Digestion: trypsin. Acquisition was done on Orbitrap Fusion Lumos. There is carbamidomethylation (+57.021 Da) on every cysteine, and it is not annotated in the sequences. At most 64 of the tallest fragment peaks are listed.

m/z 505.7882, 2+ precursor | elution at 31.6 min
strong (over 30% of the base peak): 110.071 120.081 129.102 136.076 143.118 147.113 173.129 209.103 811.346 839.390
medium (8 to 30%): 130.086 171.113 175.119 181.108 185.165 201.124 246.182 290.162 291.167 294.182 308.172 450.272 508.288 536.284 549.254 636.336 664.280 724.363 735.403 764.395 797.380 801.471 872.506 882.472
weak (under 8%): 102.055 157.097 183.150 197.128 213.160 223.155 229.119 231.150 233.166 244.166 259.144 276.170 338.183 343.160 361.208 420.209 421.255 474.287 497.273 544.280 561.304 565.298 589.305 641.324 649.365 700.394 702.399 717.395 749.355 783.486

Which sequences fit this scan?
KFVADGVFK (confidence 99%)

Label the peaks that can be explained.
ion	m/z
imm(F)	120.081
y1-H2O+	129.102
y1-NH3+	130.086
y1+	147.113
b2-NH3+	259.144
b2+	276.170
y2+	294.182
internal VADG	343.160
y4+	450.272
precursor-NH3++	497.273
b5-NH3+	544.280
b5+	561.304
y5+	565.298
y6+	636.336
b7+	717.395
y7+	735.403
y8+	882.472

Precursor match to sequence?
By calculation the m/z is 505.7871, which means an error of +2.2 ppm.

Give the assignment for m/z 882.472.
Assignment for m/z 882.472: y8+, i.e. the last 8 residues (FVADGVFK), charge 1+.